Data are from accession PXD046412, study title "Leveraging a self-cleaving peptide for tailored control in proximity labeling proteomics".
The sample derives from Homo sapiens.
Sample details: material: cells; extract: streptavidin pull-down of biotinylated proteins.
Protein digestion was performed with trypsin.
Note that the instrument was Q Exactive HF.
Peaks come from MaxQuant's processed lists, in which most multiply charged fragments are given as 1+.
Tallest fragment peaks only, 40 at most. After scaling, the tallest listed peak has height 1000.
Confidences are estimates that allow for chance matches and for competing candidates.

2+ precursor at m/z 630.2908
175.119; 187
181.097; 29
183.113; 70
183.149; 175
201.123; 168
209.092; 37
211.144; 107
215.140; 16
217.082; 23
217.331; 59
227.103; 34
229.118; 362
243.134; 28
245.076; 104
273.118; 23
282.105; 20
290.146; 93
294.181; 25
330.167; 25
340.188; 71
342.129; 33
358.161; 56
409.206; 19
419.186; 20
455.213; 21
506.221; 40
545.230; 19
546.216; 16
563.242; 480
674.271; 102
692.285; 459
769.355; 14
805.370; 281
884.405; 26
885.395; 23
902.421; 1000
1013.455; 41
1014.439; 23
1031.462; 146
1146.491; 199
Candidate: IDEPLEGSEDR, 0.99
Mods: none | Molecular formula: C51H82N14O23 | Taxon: Homo sapiens
Peak assignments:
m/z 175.119: y1
m/z 183.149: internal PL-CO
m/z 201.123: a2
m/z 209.092: internal EP-H2O
m/z 211.144: internal PL
m/z 215.140: internal LE-CO
m/z 217.082: internal SE
m/z 227.103: internal EP
m/z 229.118: b2
m/z 243.134: internal LE
m/z 245.076: internal DE
m/z 273.118: y2-NH3
m/z 290.146: y2
m/z 330.167: a3
m/z 340.188: internal EPL
m/z 342.129: internal DEP
m/z 358.161: b3
m/z 419.186: y3
m/z 455.213: b4
m/z 506.221: y4
m/z 545.230: y5-H2O
m/z 546.216: y5-NH3
m/z 563.242: y5
m/z 674.271: y6-H2O
m/z 692.285: y6
m/z 805.370: y7
m/z 884.405: y8-H2O
m/z 885.395: y8-NH3
m/z 902.421: y8
m/z 1013.455: y9-H2O
m/z 1014.439: y9-NH3
m/z 1031.462: y9
m/z 1146.491: y10